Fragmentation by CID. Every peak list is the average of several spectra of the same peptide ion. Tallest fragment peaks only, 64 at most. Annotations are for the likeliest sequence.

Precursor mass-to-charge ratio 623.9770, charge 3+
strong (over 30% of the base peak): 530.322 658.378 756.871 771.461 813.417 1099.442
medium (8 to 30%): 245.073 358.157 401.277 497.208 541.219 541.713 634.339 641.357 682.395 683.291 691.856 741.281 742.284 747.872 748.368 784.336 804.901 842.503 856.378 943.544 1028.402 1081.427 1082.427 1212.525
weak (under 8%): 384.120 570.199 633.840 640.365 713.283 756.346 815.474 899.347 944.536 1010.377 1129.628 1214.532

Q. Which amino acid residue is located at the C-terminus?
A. That is arginine (R).

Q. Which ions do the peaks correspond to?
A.
- 401.277: y3
- 530.322: y4
- 658.378: y5
- 771.461: y6
- 842.503: y7
- 943.544: y8
- 1129.628: y9
- 633.840: y10++
- 756.871: y12++
- 813.417: y13++
- 245.073: b2
- 358.157: b3
- 741.281: b6
- 1028.402: b8
- 1099.442: b9
- 1212.525: b10
- 640.365: y5-H2O
- 641.357: y5-NH3
- 747.872: y12-H2O++
- 748.368: y12-NH3++
- 804.901: y13-NH3++
- 1010.377: b8-H2O
- 1081.427: b9-H2O
- 541.219: b9-H2O++
- 713.283: a6
- 497.208: int LMDH
- 570.199: int MDHW
- 541.713: b9-H2O++ iso1
- 944.536: y8 iso1

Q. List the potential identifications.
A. DELMDHWTAIQELLR 99%

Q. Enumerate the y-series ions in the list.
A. y3, y4, y5, y6, y7, y8, y9, y10, y12 and y13.

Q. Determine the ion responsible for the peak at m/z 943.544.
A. m/z 943.544: y8, the last 8 residues (TAIQELLR), charge 1+.